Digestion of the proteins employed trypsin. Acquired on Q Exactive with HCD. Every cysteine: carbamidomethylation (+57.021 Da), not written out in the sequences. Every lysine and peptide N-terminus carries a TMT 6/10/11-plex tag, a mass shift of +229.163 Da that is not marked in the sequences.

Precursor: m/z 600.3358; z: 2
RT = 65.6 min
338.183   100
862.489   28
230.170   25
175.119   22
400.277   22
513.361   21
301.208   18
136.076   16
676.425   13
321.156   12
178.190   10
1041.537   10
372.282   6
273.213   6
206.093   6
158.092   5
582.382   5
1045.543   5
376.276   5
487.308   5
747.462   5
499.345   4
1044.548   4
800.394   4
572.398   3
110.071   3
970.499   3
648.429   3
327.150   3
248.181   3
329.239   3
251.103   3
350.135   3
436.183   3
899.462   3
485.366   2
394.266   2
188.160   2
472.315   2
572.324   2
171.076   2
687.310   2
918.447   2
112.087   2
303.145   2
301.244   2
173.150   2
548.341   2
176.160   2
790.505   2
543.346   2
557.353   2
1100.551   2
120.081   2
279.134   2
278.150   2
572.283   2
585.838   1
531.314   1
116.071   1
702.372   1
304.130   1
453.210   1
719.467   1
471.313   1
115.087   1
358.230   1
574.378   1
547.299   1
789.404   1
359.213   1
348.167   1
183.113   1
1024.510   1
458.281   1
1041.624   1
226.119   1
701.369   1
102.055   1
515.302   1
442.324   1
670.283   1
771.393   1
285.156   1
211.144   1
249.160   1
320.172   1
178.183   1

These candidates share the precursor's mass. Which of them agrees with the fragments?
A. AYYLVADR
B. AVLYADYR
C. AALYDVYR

B = AVLYADYR. Count the b and y ions that match: 3 for A, 12 for B and 5 for C.

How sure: 99%
Fragment ions: 112.087 is Imm-R-17, 136.076 is Imm-Y, 158.092 is y1-17, 175.119 is y1, 230.170 is whole tag, 273.213 is a1, 301.208 is b1, 320.172 is y2-18, 321.156 is y2-17, 338.183 is y2, 350.135 is YAD internal, 372.282 is a2, 400.277 is b2, 436.183 is y3-17, 453.210 is y3, 485.366 is a3, 513.361 is b3, 648.429 is a4, 670.283 is y5-17, 676.425 is b4, 687.310 is y5, 719.467 is a5, 747.462 is b5, 800.394 is y6, 862.489 is b6, 899.462 is y7